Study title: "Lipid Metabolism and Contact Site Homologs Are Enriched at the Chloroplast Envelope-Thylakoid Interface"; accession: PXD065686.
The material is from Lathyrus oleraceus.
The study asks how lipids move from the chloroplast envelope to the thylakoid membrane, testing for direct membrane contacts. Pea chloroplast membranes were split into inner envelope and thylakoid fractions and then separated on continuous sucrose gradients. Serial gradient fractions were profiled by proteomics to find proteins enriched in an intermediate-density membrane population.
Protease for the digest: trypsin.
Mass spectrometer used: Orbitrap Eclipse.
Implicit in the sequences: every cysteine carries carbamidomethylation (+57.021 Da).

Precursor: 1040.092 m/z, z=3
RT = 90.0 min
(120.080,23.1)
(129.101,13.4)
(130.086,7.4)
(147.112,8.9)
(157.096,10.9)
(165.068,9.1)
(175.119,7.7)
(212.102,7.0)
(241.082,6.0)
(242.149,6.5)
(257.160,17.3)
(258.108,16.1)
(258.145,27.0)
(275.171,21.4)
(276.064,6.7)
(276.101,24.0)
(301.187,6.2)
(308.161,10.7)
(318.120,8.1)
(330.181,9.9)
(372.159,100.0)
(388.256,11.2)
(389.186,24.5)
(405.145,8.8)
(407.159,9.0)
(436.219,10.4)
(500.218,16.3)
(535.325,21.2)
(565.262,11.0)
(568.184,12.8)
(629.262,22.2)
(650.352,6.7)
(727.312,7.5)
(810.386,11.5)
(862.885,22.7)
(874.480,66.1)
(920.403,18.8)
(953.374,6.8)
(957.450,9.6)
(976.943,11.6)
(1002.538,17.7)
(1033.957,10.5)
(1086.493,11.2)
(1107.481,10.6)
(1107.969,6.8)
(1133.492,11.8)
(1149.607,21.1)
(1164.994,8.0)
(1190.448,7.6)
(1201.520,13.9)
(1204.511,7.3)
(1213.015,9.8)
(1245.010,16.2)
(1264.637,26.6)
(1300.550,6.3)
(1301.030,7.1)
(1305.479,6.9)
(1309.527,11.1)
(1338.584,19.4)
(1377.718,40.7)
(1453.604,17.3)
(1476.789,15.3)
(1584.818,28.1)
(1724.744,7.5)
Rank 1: QIMQECDM(ox)NLDGTIDHDEFCDFIQK
Reliability: tentative
Alternative assignments: QIM(ox)QECDMNLDGTIDHDEFCDFIQK (tentative)
Neutral mass: 3117.254 Da
Ion assignments for the leading candidate: 258.145 = y(2)-NH3, 120.080 = Imm-F, 862.885 = y(14)++, 275.171 = y(2), 535.325 = y(4), 1338.584 = y(10), 920.403 = y(15)++, 1453.604 = y(11), 257.160 = y(2)-H2O, 1245.010 = y(20)++, 1201.520 = y(9), 129.101 = y(1)-H2O, 976.943 = y(16)++, 810.386 = y(6), 1086.493 = y(8), 388.256 = y(3), 1309.527 = y(21)++, 1107.481 = y(18)++, 1033.957 = y(17)++, 1213.015 = y(20)-CH4SO++, 957.450 = y(7), 147.112 = y(1), 1164.994 = y(19)++, 1724.744 = y(14), 727.312 = y(11)++, 130.086 = y(1)-NH3, 1301.030 = y(21)-NH3++, 650.352 = y(5), 242.149 = b(2)